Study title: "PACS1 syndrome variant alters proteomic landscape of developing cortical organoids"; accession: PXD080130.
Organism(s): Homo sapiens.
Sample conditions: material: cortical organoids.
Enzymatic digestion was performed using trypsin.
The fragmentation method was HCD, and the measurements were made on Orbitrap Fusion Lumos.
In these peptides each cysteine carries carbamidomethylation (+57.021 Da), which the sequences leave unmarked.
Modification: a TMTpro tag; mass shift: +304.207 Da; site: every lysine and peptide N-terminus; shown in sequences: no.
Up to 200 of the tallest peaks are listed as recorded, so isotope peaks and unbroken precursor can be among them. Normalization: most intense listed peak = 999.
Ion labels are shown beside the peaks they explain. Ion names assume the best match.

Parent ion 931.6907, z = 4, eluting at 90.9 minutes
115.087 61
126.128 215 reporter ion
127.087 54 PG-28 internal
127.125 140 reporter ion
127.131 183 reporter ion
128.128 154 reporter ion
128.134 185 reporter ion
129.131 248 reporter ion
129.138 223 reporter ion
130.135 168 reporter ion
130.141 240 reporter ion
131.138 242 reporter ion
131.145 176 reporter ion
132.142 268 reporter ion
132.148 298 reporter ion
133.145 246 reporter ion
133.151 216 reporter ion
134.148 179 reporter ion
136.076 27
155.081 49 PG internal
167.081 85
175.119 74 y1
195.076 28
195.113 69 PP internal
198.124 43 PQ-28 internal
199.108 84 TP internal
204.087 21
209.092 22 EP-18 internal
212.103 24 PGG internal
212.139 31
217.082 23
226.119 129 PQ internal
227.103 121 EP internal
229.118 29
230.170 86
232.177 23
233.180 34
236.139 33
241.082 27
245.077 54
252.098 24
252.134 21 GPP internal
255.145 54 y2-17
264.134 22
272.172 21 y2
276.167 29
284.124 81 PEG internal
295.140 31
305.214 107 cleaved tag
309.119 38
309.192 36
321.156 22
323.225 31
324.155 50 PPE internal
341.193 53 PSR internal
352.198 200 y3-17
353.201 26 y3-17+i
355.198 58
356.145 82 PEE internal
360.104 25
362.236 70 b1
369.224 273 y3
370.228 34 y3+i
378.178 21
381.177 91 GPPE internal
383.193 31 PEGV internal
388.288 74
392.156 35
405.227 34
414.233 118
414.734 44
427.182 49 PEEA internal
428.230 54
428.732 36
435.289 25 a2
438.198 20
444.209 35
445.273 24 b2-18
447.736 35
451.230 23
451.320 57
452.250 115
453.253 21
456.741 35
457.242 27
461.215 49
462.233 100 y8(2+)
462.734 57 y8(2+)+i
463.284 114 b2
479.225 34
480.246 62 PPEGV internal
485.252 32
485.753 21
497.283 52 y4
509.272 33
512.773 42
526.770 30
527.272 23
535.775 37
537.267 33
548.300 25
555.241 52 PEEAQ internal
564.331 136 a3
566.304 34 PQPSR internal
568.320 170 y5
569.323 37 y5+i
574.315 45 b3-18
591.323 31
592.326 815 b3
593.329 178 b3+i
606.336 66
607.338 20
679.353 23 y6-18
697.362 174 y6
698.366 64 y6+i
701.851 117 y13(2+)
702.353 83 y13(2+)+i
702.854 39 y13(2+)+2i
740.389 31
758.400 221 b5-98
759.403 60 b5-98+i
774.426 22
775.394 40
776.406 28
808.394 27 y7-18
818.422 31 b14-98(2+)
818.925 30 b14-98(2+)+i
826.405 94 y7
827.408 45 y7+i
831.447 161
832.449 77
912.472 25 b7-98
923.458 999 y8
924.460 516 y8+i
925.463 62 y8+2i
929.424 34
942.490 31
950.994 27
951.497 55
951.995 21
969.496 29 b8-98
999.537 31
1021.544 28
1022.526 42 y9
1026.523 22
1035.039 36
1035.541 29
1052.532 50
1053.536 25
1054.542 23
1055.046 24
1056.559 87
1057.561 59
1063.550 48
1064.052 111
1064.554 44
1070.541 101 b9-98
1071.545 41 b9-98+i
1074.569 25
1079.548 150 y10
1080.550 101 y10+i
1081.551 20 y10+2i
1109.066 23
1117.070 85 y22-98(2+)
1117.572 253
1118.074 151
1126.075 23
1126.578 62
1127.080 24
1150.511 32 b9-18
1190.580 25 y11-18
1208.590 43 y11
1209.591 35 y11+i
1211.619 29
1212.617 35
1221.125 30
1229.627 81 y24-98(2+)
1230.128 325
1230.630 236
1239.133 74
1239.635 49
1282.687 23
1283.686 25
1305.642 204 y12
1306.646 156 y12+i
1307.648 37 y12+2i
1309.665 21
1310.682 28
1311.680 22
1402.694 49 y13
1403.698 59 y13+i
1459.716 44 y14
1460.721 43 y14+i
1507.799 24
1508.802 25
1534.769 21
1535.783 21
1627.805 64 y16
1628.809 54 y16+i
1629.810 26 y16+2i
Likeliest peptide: GTEPS[Phospho]PGGTPQPSRPVS[Phospho]PAGPPEGVPEEAQPPR (prob. 90%); alternatively GTEPS[Phospho]PGGTPQPS[Phospho]RPVSPAGPPEGVPEEAQPPR (prob. 5%)
The fragments leave the site open.
Molecular formula: C148[13C]7H246N42[15N]2O58P2 | Precursor mass error: +0.9 ppm | Explained intensity: 70% | Bonds covered: 18 of 32 | Protein: B-cell CLL/lymphoma 7 protein family member C (BCL7C, Q8WUZ0) | Residues: 110-142 | Taxon: Homo sapiens | Order not shown by the fragments: P4-S17, P18-A19